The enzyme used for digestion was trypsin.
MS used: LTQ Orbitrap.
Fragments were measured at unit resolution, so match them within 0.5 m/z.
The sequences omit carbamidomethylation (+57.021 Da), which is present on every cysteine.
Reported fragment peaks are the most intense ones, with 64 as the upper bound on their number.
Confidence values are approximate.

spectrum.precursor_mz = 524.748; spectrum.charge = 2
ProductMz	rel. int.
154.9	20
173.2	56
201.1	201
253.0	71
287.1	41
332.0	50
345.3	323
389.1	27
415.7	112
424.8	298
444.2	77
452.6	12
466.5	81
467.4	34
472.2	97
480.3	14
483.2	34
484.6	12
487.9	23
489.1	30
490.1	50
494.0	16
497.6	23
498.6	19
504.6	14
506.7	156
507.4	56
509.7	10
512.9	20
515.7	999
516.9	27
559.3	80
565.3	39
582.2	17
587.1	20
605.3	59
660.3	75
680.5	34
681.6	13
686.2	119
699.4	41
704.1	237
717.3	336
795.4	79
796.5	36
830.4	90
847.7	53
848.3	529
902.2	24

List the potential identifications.
AEMGTDVPTK
Estimated confidence: almost certain
Other candidates: -

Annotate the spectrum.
{"515.7": "precursor-18^2", "848.3": "y8", "717.3": "y7", "345.3": "y3", "424.8": "y8^2", "704.1": "b7", "201.1": "b2", "686.2": "b7-18", "415.7": "y8-18^2", "472.2": "b5-18", "830.4": "y8-18", "559.3": "y5", "444.2": "y4", "660.3": "y6", "605.3": "b6", "173.2": "a2", "490.1": "b5", "332.0": "b3", "699.4": "y7-18", "489.1": "y9^2", "389.1": "b4", "902.2": "b9"}

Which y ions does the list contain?
y3, y4, y5, y6, y7, y8 and y9.

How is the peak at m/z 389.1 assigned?
m/z 389.1 is due to b4, that is, the first 4 residues (AEMG), charge 1+.

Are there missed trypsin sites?
No missed sites.